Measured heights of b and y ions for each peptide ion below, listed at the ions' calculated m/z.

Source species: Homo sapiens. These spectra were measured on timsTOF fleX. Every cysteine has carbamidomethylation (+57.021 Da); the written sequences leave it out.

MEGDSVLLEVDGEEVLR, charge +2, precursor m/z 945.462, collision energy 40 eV
288.203 509 y2
318.112 431 b3
516.314 1000 y4
520.171 612 b5
619.239 698 b6
702.378 500 y6
732.323 733 b7
817.405 509 y7
845.407 629 b8
916.473 681 y8
974.450 345 b9
1045.516 672 y9
1073.518 396 b10
1158.600 500 y10
1245.567 216 b12
1271.684 604 y11

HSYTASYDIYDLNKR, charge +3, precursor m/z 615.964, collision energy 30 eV
225.098 92 b2
265.674 100 y4^2
303.214 119 y2
323.188 96 y5^2
388.162 203 b3
404.719 114 y6^2
417.257 110 y3
461.261 180 y7^2
463.188 144 b8^2
489.209 65 b4
518.775 146 y8^2
519.730 81 b9^2
530.341 203 y4
560.246 255 b5
600.306 69 y9^2
601.262 139 b10^2
643.822 137 y10^2
645.368 715 y5
647.278 494 b6
658.775 62 b11^2
679.341 94 y11^2
729.865 155 y12^2
808.431 1000 y6
810.342 152 b7
811.396 195 y13^2
854.912 495 y14^2
921.515 160 y7
925.369 670 b8
1036.542 96 y8
1038.453 140 b9
1199.605 75 y9
1286.638 13 y10
1316.543 67 b11
1357.675 74 y11

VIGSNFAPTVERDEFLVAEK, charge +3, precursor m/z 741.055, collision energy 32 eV
213.160 284 b2
347.193 163 y3
357.213 191 b4
446.261 62 y4
471.256 147 b5
618.317 276 y10^2
618.325 80 b6
689.362 155 b7
758.376 282 b14^2
766.901 320 y13^2
802.420 233 y14^2
875.954 362 y15^2
888.452 140 b16^2
932.976 524 y16^2
937.986 220 b17^2
976.492 315 y17^2
1005.002 1000 y18^2
1061.544 227 y19^2

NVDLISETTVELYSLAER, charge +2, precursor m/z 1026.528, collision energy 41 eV
329.146 738 b3
375.199 679 y3
442.230 714 b4
555.314 1000 b5
575.315 893 y5
642.346 964 b6
738.378 571 y6
980.505 690 y8
1079.573 464 y9
1180.621 405 y10
1477.742 333 b13
1610.827 524 y14

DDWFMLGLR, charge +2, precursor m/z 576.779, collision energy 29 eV
231.061 24 b2
345.224 341 y3
417.140 280 b3
458.309 370 y4
564.209 287 b4
589.349 701 y5
695.249 63 b5
736.417 1000 y6
808.333 182 b6
922.497 204 y7

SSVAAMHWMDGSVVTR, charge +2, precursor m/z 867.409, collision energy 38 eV
345.177 706 b4
416.214 718 b5
474.303 788 y4
618.357 706 y6
684.313 1000 b7
864.424 941 y8
870.393 271 b8
1001.433 917 b9
1050.504 365 y9
1318.603 271 y11
1359.582 659 b13

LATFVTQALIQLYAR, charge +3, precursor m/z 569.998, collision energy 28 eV
409.219 1000 y3
532.313 806 b5
650.362 821 y5
761.419 791 b7
763.446 970 y6
832.456 791 b8
876.530 179 y7
945.540 731 b9

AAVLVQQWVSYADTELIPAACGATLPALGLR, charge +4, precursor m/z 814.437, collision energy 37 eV
242.150 110 b3
345.224 161 y3
355.234 368 b4
454.302 173 b5
458.309 263 y4
529.346 229 y5
582.361 281 b6
626.398 1000 y6
635.850 286 y13^2
684.377 541 y14^2
710.420 184 b7
739.482 210 y7
740.919 272 y15^2
840.530 130 y8
896.499 96 b8
911.567 102 y9
968.589 153 y10
995.567 71 b9
1087.070 45 y21^2
1128.619 40 y11
1199.656 153 y12
1245.663 249 b11
1270.694 68 y13
1367.746 204 y14
1431.727 156 b13